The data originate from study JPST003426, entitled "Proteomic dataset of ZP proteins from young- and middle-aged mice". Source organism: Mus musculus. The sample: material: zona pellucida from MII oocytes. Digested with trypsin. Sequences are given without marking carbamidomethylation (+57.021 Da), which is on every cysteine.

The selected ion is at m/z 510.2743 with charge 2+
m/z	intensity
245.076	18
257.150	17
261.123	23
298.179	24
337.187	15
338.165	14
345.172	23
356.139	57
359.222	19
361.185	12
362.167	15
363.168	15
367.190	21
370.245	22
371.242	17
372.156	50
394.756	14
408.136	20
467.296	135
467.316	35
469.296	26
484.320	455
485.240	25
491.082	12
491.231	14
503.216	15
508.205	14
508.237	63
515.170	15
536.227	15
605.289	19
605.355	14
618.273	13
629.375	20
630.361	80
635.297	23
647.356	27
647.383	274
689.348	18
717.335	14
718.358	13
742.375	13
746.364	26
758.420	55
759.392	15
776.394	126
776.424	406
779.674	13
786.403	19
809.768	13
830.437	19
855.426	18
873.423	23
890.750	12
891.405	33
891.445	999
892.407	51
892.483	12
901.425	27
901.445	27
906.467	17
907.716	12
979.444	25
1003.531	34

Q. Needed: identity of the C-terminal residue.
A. It is arginine (R).

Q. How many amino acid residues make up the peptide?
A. Peptide length = 8 residues.

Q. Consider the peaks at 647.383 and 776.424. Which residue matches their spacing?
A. The observed gap, 129.041, agrees with the residue mass of glutamate (E), 129.043.

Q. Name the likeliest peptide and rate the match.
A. KDEYPLVR (confidence 99%)

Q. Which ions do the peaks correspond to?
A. 245.08 internal DE | 261.12 internal YP | 345.17 a3 | 356.14 b3-17 | 370.25 y3-17 | 408.14 internal DEY | 467.30 y4-17 | 484.32 y4 | 508.24 a4 | 536.23 b4 | 630.36 y5-17 | 647.38 y5 | 746.36 b6 | 758.42 y6-18 | 759.39 y6-17 | 776.42 y6 | 891.45 y7

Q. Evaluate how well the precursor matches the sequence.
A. Error -10.5 ppm vs. calculated m/z 510.2796.

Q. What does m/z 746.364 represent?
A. What appears at m/z 746.364 is b6, namely the first 6 residues (KDEYPL), charge 1+.

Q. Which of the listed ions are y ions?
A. y4, y5, y6 and y7.